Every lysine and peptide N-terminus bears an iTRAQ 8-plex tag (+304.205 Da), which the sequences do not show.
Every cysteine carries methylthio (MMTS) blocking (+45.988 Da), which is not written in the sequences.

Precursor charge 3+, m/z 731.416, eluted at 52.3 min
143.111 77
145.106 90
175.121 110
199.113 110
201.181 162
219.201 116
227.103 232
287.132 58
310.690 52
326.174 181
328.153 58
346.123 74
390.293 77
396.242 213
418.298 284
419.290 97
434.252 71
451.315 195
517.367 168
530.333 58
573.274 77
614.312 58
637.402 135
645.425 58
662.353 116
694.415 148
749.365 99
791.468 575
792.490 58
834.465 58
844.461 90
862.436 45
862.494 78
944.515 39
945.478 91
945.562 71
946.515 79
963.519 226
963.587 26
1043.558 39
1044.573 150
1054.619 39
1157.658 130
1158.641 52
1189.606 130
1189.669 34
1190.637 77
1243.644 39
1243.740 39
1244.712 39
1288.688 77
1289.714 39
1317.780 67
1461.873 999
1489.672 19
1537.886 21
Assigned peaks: 310.690 is y2-NH3++ | 396.242 is y4++ | 434.252 is b1 | 451.315 is y1 | 637.402 is y2 | 662.353 is b3 | 694.415 is y3 | 791.468 is y4 | 844.461 is b5-H2O | 862.494 is b5 | 963.519 is b6 | 1189.606 is b8 | 1288.688 is b9
Best hit: ELDSITPEVLPGWK
Confidence in the match: almost certain
Modifications: only the fixed ones; Molecular formula: C87[13C]14H162N22[15N]2O29; Calculated monoisotopic mass: 2191.2350 Da; Share of listed intensity explained: 32%; From protein: MICOS complex subunit MIC60 (IMMT, Q16891); Location: 372-385; Species: Homo sapiens; Observed mass: 2191.226 Da; Residues the ladder does not order: L2-D3, S4-I5, P7-E8

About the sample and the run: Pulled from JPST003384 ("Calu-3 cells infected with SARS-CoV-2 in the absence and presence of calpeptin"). The sample is from Homo sapiens. Conditions of this sample: strain: Calu-3; material: cells. Digestion was done with trypsin. These spectra were measured on TripleTOF 5600.